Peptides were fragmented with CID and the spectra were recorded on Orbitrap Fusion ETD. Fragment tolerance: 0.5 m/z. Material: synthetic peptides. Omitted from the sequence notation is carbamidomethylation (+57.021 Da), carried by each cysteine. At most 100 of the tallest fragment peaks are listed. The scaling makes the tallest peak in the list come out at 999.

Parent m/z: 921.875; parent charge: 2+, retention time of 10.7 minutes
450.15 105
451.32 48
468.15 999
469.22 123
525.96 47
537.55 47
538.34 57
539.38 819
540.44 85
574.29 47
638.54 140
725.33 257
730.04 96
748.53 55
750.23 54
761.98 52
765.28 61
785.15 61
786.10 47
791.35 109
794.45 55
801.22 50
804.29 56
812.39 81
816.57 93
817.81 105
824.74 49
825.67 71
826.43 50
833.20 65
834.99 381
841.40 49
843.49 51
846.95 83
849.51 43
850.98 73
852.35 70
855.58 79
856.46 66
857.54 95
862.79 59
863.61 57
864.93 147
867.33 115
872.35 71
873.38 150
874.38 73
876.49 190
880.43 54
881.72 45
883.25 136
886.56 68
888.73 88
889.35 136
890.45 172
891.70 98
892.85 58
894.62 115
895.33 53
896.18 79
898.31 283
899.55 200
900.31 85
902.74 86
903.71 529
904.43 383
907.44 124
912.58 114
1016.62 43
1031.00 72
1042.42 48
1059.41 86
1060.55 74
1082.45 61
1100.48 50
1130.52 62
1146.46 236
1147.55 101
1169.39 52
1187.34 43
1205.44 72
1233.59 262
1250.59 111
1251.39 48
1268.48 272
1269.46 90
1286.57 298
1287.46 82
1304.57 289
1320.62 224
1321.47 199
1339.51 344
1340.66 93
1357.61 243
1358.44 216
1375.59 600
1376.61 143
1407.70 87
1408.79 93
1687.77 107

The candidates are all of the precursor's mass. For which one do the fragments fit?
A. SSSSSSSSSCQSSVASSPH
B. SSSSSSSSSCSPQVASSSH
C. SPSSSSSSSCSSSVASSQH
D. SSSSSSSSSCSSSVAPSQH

Best fit: D
Totals of matched b and y ions: 10 for A, 12 for B, 4 for C and 19 for D.

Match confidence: 0.99
Annotation:
mz,ion
450.15,y9 2+ or y4-H2O
468.15,y4
469.22,y4 M+1
539.38,y5
540.44,y5 M+1
638.54,y6
725.33,y7
791.35,y16 2+
794.45,y8-H2O
812.39,y8
834.99,y17 2+
1042.42,y10-NH3
1059.41,y10
1100.48,b12-H2O
1146.46,y11
1147.55,y11 M+1
1187.34,b13-H2O
1205.44,b13
1233.59,y12
1286.57,b14-H2O
1287.46,b14-H2O M+1
1304.57,b14
1320.62,y13
1321.47,y13 M+1
1357.61,b15-H2O
1358.44,b15-H2O M+1
1375.59,b15
1376.61,b15 M+1
1407.70,y14
1408.79,y14 M+1
1687.77,b18